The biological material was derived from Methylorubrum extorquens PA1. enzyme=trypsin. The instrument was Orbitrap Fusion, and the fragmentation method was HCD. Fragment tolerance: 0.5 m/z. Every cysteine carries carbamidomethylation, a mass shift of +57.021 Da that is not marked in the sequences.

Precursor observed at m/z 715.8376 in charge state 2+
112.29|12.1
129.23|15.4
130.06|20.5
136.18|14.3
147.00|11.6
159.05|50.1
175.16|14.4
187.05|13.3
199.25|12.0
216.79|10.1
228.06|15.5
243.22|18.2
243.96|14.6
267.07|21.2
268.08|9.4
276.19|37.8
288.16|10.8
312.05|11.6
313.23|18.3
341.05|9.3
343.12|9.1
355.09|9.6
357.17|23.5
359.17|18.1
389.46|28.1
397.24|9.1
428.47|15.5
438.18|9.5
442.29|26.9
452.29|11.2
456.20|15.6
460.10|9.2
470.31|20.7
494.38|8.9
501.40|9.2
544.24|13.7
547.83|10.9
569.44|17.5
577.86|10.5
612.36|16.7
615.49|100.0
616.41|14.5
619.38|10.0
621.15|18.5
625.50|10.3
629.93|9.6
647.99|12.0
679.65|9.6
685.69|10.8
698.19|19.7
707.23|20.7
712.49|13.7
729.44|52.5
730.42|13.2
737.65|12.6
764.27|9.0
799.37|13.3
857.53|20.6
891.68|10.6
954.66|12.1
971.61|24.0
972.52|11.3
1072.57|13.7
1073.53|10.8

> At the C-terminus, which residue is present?
The residue is arginine (R).

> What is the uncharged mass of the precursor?
It is 1429.661 Da, since (m/z − 1.00728) × 2 gives that value.

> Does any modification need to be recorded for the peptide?
No, none.

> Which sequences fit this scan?
* GDWTNQNPEITR (99%)

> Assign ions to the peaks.
y1 175.16, y2 276.19, y3 389.46, y5 615.49, y6 729.44, y7 857.53, y8 971.61, y9 1072.57, y10++ 629.93, b3 359.17, y6-NH3 712.49, b4-H2O 442.29, b7-NH3 799.37, immonium W 159.05, y5 M+1 616.41, y6 M+1 730.42, y8 M+1 972.52, y9 M+1 1073.53

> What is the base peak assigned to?
m/z 615.49 is identified as y5, representing the last 5 residues (PEITR), charge 1+.

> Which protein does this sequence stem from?
Thiol:disulfide interchange protein (BK022_19545, A0A1S1P2N8), residues 662 to 673 (not unique: other genes encoding it, 2).